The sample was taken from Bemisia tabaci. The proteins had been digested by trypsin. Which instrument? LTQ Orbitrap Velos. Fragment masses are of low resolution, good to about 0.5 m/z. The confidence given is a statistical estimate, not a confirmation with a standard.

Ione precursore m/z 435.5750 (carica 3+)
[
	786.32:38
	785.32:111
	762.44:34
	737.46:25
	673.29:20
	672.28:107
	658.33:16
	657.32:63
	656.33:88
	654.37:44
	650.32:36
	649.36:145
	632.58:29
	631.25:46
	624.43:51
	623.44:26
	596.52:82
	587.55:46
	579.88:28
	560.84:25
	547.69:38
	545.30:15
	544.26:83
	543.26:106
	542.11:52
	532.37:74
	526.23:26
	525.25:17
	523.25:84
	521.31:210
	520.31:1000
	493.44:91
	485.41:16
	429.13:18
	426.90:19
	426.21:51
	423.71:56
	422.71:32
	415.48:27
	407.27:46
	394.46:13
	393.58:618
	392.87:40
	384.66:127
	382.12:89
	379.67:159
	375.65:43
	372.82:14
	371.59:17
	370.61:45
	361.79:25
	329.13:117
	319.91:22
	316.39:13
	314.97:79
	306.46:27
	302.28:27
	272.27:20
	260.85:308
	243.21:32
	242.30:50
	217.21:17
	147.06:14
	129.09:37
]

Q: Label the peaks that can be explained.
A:
y4	520.31
y4(2+)	260.85
y5	649.36
y6	762.44
y6(2+)	382.12
y9(2+)	532.37
y10(2+)	596.52
b5	543.26
b6	656.33
b7	785.32
b7(2+)	393.58
b10(2+)	579.88
y1-18	129.09
b5-17	526.23
a3 or b6(2+)	329.13
b7-17(2+) or b7-18(2+)	384.66
b9(2+) or y9-18(2+)	523.25
y4 isotope	521.31
y5 isotope	650.32
b7 isotope	786.32

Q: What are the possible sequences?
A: LKDGELEPYLK
Conf.: 99%

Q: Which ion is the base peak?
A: At m/z 520.31: y4, corresponding to the last 4 residues (PYLK), charge 1+.

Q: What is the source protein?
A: Protein disulfide-isomerase (BEMITA_LOCUS10188, A0A9P0F4F9), residues 343 to 353.

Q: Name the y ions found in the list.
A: y4, y5, y6, y9 and y10.